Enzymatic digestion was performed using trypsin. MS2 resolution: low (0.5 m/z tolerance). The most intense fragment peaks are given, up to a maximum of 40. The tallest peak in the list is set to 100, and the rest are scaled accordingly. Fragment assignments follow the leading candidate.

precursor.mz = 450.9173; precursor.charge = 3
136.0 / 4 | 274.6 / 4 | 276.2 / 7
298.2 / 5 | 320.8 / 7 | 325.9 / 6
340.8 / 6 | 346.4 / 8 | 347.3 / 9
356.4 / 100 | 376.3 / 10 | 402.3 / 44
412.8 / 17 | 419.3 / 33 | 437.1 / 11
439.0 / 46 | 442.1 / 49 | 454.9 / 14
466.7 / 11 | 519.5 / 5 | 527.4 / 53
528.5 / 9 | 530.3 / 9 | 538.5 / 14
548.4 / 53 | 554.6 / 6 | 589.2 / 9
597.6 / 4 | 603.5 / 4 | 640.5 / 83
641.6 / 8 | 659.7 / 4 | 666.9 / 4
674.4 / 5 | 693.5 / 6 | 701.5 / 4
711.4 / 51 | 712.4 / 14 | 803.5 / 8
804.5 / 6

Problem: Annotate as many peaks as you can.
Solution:
y_2 +TR 276.2
y_3 +E(+14.02) 419.3
y_4 +E 548.4
y_5 +Y 711.4
y_5 2+ 356.4
y_6 2+ +I 412.8
b_5 527.4
b_6 +I 640.5
b_6 2+ 320.8
b_7 +Y 803.5
b_7 2+ 402.3
b_8 2+ +E 466.7
b_9 2+ +E(+14.02) 538.5
y_5-H2O 693.5
y_5-H2O 2+ 347.3
b_10 2+ or y_10-H2O 2+ 589.2
b_5 M+1 528.5
b_6 M+1 641.6
y_5 M+1 712.4

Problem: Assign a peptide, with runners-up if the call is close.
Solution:
#1 RISGLIYEE(+14.02)TR	0.90